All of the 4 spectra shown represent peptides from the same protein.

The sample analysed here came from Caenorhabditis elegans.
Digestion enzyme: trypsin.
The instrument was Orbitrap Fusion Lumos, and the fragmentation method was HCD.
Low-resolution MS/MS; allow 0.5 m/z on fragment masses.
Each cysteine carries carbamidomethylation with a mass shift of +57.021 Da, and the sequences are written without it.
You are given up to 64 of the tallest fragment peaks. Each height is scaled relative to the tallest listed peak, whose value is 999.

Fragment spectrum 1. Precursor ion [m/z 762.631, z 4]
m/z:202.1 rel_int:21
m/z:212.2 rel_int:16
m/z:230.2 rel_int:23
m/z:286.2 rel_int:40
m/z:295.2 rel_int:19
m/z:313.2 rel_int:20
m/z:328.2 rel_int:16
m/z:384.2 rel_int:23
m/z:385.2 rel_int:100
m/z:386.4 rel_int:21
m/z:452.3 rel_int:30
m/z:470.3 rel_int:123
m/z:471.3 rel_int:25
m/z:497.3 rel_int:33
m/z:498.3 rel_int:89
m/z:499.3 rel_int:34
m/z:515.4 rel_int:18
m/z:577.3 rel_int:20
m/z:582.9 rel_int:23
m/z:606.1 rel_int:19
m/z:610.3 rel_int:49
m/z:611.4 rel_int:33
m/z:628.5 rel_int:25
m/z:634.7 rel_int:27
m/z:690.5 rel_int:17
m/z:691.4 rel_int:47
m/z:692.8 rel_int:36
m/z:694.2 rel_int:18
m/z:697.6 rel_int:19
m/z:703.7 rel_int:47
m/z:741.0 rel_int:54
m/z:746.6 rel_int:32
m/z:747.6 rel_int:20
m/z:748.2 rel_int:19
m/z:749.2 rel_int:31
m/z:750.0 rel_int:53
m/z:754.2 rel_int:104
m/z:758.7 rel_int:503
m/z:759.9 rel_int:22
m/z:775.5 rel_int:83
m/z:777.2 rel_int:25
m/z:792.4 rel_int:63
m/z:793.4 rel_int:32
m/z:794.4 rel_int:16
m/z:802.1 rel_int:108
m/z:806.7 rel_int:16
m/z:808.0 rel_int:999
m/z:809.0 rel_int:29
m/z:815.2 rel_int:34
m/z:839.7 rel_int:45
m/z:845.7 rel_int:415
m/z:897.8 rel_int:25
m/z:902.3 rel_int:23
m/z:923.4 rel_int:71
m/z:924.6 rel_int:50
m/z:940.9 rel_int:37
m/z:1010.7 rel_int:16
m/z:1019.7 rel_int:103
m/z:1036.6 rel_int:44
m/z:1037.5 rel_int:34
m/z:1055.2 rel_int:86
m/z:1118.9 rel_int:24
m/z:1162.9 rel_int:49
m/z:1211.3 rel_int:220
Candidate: QTDGIIPSQAGWNKGDSQKLMTNFGTPR 0.99
Peak annotations: {"385.2": "b4-17", "498.3": "b5-17", "775.5": "y7-17 or y21(3+)", "792.4": "y7", "610.3": "b6-18", "691.4": "y6", "1036.6": "y9", "1037.5": "y9+i", "499.3": "b5-17+i", "497.3": "b5-18", "793.4": "y7+i", "628.5": "b6", "384.2": "b4-18", "582.9": "y10(2+)", "230.2": "b2", "202.1": "a2", "386.4": "b4-17+i"}

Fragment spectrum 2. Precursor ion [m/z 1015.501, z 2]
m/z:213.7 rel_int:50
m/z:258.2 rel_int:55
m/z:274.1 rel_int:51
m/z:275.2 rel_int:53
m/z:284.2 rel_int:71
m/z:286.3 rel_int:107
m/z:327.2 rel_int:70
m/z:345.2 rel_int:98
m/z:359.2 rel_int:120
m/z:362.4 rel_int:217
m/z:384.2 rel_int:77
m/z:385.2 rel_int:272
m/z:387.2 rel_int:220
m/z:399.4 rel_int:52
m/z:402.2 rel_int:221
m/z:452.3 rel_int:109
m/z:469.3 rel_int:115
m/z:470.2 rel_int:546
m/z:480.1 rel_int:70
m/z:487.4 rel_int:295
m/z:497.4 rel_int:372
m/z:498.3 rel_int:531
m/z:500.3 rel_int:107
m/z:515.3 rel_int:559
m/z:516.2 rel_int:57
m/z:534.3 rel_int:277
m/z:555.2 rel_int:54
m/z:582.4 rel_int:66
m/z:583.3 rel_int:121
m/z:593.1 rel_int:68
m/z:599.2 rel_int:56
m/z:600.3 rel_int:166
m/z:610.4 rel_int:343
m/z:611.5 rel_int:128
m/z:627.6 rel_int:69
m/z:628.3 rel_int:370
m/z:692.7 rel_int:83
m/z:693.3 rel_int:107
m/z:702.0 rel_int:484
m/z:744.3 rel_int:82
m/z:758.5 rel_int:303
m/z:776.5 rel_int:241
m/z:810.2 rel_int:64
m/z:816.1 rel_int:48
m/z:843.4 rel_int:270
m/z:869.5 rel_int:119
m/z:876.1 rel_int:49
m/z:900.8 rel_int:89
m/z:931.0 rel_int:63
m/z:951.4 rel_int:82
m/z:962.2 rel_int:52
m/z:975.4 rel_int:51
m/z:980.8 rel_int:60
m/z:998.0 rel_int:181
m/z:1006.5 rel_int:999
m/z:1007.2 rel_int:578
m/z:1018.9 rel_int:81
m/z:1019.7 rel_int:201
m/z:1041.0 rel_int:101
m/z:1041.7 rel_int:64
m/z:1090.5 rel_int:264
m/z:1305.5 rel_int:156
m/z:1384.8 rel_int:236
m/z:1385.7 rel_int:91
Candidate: QTDGIIPSQAGWNKGDSQK 0.99
Peak annotations: {"1006.5": "parent-18(2+)", "515.3": "b5", "498.3": "b5-17", "702.0": "y13(2+)", "497.4": "b5-18", "628.3": "b6", "758.5": "y14(2+)", "487.4": "a5", "534.3": "y5", "385.2": "b4-17", "843.4": "y16(2+)", "1090.5": "y10", "776.5": "y7", "1384.8": "y13-18", "402.2": "b4", "362.4": "y3", "1019.7": "y9", "600.3": "a6", "1305.5": "y12", "345.2": "b3", "1385.7": "y13-18+i", "951.4": "y18(2+)", "384.2": "b4-18", "327.2": "b3-18", "258.2": "y2-17", "275.2": "y2"}

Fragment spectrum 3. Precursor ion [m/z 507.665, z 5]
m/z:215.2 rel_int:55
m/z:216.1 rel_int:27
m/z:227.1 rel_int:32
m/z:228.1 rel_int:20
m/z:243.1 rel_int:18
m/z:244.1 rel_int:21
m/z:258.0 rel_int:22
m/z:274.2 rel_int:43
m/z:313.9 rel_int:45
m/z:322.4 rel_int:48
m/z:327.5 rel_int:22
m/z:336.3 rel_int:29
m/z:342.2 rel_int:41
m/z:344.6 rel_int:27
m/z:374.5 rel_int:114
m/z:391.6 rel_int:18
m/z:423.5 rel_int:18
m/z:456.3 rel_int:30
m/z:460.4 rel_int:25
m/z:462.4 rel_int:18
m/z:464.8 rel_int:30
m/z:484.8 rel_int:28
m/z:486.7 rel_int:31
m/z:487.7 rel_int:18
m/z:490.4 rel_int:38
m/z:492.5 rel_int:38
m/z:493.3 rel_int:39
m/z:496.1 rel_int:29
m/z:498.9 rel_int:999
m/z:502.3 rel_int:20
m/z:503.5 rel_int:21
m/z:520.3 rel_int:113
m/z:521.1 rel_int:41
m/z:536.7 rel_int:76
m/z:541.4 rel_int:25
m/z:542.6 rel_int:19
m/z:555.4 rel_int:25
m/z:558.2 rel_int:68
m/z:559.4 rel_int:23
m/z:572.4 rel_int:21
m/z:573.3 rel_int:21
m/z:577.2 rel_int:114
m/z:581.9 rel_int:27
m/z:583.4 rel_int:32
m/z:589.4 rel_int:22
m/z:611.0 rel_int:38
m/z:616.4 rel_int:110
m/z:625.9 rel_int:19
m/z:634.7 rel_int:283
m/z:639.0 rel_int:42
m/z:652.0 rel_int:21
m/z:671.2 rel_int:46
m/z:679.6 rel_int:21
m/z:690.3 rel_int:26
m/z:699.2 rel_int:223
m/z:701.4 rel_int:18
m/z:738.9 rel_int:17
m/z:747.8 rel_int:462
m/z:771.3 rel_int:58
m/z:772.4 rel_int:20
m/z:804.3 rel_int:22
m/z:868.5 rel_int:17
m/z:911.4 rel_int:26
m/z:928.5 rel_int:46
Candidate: VKSENLQEIPEDIANRTHGEVR 0.99
Peak annotations: {"498.9": "y13(3+)", "747.8": "y13(2+)", "634.7": "y11(2+) or b11(2+)", "699.2": "y12(2+)", "577.2": "y10(2+)", "520.3": "y9(2+)", "616.4": "y16-18(3+) or y16-17(3+)", "558.2": "b5", "928.5": "b8", "274.2": "y2", "559.4": "b5+i"}

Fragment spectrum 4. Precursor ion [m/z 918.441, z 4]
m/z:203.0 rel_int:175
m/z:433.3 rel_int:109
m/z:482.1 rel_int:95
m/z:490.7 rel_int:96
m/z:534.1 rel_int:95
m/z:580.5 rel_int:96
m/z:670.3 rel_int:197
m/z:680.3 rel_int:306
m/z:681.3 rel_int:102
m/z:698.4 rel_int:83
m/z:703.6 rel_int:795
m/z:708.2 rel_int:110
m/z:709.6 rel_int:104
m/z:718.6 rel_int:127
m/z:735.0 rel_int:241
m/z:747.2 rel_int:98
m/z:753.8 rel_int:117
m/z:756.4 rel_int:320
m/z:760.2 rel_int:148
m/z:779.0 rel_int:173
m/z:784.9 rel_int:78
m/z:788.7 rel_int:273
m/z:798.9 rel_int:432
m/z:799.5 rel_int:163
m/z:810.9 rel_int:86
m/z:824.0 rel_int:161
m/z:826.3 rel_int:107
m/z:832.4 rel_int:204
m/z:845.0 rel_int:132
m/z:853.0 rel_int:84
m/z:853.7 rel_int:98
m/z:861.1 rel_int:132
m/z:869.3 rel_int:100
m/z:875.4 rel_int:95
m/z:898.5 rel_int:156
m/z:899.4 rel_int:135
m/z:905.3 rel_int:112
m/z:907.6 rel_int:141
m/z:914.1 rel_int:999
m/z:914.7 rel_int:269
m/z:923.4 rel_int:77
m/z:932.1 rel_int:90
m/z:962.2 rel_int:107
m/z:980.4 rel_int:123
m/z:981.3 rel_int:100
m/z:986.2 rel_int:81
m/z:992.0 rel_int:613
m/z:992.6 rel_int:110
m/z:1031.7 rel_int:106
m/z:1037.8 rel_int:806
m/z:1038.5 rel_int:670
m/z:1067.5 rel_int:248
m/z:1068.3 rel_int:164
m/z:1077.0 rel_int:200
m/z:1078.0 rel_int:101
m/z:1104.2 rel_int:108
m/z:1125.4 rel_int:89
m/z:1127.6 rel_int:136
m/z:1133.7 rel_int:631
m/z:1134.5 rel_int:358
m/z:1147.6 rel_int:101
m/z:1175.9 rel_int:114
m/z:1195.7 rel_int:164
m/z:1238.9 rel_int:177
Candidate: MVDSKHPEYDHEKPDQSEIPLQSGTNKFASQK 0.99
Peak annotations: {"914.1": "parent-18(4+)", "1037.8": "y27(3+) or y19(2+)", "703.6": "y13(2+)", "1133.7": "b19(2+)", "992.0": "y26(3+)", "798.9": "b13(2+)", "756.4": "b19(3+)", "680.3": "b6-18", "788.7": "b20(3+)", "1067.5": "y10", "735.0": "b12(2+) or y20(3+)", "1077.0": "b18(2+)", "670.3": "b11(2+) or a6", "1238.9": "b21(2+)", "203.0": "a2", "1068.3": "y10+i", "1195.7": "y11", "824.0": "y22(3+)", "760.2": "y14(2+)", "718.6": "b18(3+)", "980.4": "y9", "1175.9": "b31(3+)", "433.3": "y4 or b4", "826.3": "b21(3+)", "490.7": "y9(2+)", "580.5": "y5", "932.1": "y17(2+)", "698.4": "b6"}

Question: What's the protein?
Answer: Protein unc-87 (unc-87, P37806).

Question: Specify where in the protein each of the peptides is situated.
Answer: QTDGIIPSQAGWNKGDSQK (232-250), QTDGIIPSQAGWNKGDSQKLMTNFGTPR (232-259), VKSENLQEIPEDIANRTHGEVR (265-286), MVDSKHPEYDHEKPDQSEIPLQSGTNKFASQK (366-397).

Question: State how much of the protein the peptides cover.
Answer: Sequence coverage: 82/565 residues, 15%.